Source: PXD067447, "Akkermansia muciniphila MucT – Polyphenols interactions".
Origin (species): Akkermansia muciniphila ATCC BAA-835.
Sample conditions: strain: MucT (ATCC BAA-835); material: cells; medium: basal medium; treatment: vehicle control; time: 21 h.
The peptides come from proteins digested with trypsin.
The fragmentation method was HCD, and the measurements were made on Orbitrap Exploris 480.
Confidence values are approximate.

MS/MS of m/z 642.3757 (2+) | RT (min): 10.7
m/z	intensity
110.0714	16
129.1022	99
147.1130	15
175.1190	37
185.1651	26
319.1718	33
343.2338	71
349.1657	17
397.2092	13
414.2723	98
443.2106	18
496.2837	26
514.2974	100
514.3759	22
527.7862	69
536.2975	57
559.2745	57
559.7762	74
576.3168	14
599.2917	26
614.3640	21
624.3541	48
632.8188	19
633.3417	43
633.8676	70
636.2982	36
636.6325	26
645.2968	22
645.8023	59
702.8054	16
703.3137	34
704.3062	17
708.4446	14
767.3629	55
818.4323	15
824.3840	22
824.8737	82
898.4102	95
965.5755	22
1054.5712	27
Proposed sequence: LVPRLEKEGSR (confidence 99%)
Theoretical neutral mass: 1282.7357 Da
Cleavages seen: 5 of 10
Source protein: Glycosyl transferase group 1 (Amuc_0442, B2UNG8)
Residues: 42-52
Order not fixed by the main ion series: L1-V2, P3-R4, L5-E6, K7-E8, G9-S10
Assigned peaks: 175.1190 is y1+, 185.1651 is a2+, 319.1718 is y3+, 496.2837 is internal PRLE, 527.7862 is y9-NH3++, 536.2975 is y9++, 559.2745 is y5-NH3+, 576.3168 is y5+, 633.8676 is precursor-NH3++, 708.4446 is b6+, 818.4323 is y7+, 965.5755 is b8+, 1054.5712 is y9-NH3+